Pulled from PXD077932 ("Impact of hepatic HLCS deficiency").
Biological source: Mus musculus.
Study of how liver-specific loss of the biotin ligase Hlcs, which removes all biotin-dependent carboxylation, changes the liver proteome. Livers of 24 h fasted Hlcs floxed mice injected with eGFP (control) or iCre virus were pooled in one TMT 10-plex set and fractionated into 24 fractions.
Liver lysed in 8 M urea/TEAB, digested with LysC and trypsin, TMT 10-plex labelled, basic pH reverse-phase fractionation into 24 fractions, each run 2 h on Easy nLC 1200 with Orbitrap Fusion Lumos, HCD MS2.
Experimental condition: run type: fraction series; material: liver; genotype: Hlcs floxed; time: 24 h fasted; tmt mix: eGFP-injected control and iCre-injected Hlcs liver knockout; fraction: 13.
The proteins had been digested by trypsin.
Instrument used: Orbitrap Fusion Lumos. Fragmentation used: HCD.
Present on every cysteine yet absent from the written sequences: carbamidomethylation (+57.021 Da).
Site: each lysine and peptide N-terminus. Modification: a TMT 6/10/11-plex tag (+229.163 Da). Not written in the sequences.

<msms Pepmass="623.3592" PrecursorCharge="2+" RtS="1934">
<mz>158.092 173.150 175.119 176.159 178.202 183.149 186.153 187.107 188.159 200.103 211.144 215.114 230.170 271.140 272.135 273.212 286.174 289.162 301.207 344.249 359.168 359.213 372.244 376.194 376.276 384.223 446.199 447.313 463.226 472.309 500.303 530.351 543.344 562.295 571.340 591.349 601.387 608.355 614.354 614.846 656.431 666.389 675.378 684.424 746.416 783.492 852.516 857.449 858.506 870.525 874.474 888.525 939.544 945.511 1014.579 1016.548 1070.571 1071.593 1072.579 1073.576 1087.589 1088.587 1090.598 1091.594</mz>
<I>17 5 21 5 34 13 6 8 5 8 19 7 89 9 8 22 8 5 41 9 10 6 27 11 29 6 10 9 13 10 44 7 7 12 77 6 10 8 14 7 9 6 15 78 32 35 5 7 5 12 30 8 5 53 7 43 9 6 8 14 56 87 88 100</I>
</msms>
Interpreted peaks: 175.12 y1; 289.16 y3; 376.19 y4; 463.23 y5; 562.30 y6; 675.38 y7; 746.42 y8; 874.47 y9; 945.51 y10; 301.21 b1; 372.24 b2; 500.30 b3; 571.34 b4; 684.42 b5; 783.49 b6; 870.53 b7; 1014.58 b9; 1071.59 b10; 158.09 y1-NH3; 215.11 y2-NH3; 272.14 y3-NH3; 359.17 y4-NH3; 446.20 y5-NH3; 857.45 y9-NH3; 852.52 b7-H2O; 939.54 b8-H2O; 273.21 a1; 344.25 a2; 472.31 a3; 543.34 a4; 656.43 a5; 614.35 p-H2O 2+; 614.85 p-NH3 2+; 187.11 internal VS; 200.10 internal AQ; 271.14 internal AQA; 384.22 internal AQAL; 230.17 whole tag
Proposed sequence: AAQALVSSGGR
Probability correct: 0.99
Alternative assignments: none in contention
Modifications: only the fixed ones
Elemental formula: C49[13C]4H93N16[15N]O17
Explained intensity: 57%
Backbone bonds with an ion: 10 of 10
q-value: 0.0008
Protein match: (3R)-3-hydroxyacyl-CoA dehydrogenase (Hsd17b8, P50171)
Position in protein: 136-146
Species: Mus musculus
Neutral mass: 1244.704 Da
Specificity: one end was not made by the enzyme